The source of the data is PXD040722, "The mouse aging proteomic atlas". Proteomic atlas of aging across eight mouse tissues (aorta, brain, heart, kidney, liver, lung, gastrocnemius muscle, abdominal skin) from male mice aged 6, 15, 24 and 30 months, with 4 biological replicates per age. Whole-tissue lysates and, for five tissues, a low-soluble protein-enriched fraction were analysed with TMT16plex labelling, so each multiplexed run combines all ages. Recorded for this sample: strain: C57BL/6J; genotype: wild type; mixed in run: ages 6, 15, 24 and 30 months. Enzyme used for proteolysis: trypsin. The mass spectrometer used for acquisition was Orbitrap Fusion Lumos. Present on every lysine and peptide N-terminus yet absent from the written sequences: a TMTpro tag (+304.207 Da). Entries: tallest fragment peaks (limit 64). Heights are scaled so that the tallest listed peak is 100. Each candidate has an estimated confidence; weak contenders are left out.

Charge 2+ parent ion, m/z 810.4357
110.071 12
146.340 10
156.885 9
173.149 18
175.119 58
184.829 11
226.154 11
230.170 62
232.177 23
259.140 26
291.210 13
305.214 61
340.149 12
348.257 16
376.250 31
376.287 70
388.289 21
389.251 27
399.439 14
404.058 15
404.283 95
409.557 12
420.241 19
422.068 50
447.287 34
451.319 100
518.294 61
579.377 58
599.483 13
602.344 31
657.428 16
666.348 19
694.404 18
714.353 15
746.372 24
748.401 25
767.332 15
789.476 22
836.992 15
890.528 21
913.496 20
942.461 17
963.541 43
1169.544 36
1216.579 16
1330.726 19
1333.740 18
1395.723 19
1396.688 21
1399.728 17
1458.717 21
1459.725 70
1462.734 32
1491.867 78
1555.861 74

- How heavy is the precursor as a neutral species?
  Result 1618.857 Da; calc: (m/z − 1.00728) × 2.

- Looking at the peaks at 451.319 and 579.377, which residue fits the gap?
  The peaks are 128.058 apart, matching glutamine (Q) with residue mass 128.059.

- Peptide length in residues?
  Residue count: 8.

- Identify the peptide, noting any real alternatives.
  VM(+15.99)DLM(+15.99)DQK, firm, 99%

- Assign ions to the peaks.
  305.21 (cleaved tag) | 376.29 (a1) | 404.28 (b1) | 451.32 (y1) | 579.38 (y2) | 602.34 (b3-CH4SO) | 666.35 (b3) | 694.40 (y3) | 890.53 (y5-CH4SO) | 1169.54 (b7) | 1216.58 (y7)

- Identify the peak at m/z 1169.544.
  The ion b7 gives the peak at m/z 1169.544; it corresponds to the first 7 residues (VMDLMDQ), charge 1+.

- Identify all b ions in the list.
  b1, b3 and b7.

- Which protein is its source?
  Polypeptide N-acetylgalactosaminyltransferase 11 (Galnt11, Q921L8), residues 581 to 588.

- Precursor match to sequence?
  The computed m/z is 810.4351; the error is therefore +0.8 ppm.